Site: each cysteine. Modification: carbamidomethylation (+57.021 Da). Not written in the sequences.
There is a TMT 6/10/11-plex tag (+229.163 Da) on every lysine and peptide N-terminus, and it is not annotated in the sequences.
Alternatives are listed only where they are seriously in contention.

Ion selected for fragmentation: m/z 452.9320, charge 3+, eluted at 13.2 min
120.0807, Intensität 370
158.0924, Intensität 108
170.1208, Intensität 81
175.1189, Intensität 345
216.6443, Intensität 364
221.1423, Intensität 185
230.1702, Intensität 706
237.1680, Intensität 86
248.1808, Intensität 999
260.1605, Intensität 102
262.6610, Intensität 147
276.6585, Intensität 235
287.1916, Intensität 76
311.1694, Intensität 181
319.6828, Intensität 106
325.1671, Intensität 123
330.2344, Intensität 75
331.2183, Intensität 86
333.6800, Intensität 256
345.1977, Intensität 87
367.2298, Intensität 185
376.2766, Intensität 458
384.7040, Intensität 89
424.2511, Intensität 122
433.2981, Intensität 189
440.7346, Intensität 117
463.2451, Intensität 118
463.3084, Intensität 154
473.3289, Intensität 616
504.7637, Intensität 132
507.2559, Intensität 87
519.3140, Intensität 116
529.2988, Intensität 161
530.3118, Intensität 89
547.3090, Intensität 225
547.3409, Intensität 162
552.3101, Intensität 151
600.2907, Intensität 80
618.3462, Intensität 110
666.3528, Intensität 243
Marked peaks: 120.0807 -> immonium F; 230.1702 -> intact tag; 237.1680 -> y2++; 276.6585 -> b3++; 325.1671 -> b4-NH3++; 333.6800 -> b4++; 367.2298 -> b1; 376.2766 -> y1; 424.2511 -> b2; 473.3289 -> y2; 552.3101 -> b3; 666.3528 -> b4
Rank 1: HGQNFAPK, 99%
PTMs: only the fixed ones | Formula: C56[13C]8H99N15[15N]2O15 | Monoisotopic mass: 1355.7716 Da | Explained intensity: 43% | Neutral mass: 1355.774 Da | Residues whose order the peaks leave open: F5-A6

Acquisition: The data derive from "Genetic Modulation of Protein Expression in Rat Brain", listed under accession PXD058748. Sample from Rattus norvegicus. Experimental condition: material: whole brain. Cleaved with trypsin. Mass spectrometer: Orbitrap Fusion. Fragmentation method: HCD.